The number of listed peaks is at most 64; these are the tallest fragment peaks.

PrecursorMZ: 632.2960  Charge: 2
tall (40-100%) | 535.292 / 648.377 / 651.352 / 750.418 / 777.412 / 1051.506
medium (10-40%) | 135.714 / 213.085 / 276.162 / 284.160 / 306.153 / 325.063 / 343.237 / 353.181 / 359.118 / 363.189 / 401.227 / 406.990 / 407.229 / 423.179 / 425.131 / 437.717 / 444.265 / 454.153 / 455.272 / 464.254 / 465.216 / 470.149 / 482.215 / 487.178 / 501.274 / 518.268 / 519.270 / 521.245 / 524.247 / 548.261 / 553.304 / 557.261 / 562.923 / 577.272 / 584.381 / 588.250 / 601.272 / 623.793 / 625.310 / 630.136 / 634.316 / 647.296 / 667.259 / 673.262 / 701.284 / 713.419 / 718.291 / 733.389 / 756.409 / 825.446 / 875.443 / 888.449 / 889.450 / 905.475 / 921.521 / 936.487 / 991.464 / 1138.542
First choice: NDEQELQM[+15.9949]LK
Conf.: 99%
PTMs: oxidation on M8
Formula: C51H86N14O21S
Calculated mass: 1262.5813 Da
Error: -3.0 ppm
Matched intensity: 32%
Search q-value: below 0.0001
Protein: Mitochondrial escape protein 2 (yme2, O94689)
Species: Schizosaccharomyces pombe
Neutral mass: 1262.577 Da
Order not fixed by the main ion series: N1-E3, M8-K10
Annotated peaks:
ion	m/z
b3	359.118
y3	407.229
b4-NH3	470.149
b4	487.178
y4-NH3	518.268
y4	535.292
prec-NH3++	623.793
y5	648.377
y6-CH4SO	713.419
y6	777.412
y7-NH3	888.449
y7	905.475

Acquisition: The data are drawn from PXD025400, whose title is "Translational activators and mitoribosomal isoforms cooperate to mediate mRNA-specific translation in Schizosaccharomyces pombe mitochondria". This one is from Schizosaccharomyces pombe 927. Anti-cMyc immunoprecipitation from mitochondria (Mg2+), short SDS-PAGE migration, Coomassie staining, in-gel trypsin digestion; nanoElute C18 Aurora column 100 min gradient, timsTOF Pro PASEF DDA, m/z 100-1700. Sample conditions: material: mitochondria; extract: anti-cMyc immunoprecipitate. Proteins were cut into peptides with trypsin. Run on timsTOF Pro.